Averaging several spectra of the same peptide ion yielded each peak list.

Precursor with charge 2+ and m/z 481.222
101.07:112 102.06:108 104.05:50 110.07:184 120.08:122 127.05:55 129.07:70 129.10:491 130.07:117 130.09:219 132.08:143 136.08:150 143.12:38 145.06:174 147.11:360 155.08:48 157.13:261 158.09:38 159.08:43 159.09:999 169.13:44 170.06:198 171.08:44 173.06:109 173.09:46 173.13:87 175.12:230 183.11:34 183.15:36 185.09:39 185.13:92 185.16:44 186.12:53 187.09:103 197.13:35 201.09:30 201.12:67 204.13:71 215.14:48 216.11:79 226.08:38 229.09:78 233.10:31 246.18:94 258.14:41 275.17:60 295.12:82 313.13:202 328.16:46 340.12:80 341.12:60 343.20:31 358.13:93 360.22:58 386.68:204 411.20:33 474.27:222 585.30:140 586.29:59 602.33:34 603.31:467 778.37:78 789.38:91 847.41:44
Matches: {"N[+0.9840]GWENNVK": 0.99}
Modified residues: deamidation on N1; Molecular formula: C41H60N12O15; Calculated mass: 960.4301 Da; Matched intensity: 54%; Bonds covered: 6 of 7; Organism: Escherichia coli
Explained peaks:
159.09 imm(W)
129.10 y1-H2O
603.31 y5
147.11 y1
474.27 y4
130.09 y1-NH3
386.68 y6-NH3++
145.06 a2
585.30 y5-H2O
173.06 b2
102.06 imm(E)
246.18 y2
358.13 int ENN
789.38 y6
340.12 int ENN-H2O
229.09 int NN
341.12 b3-H2O
360.22 y3
328.16 int NNV
343.20 y3-NH3

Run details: The sample was sourced from Escherichia coli. Fragmented using HCD.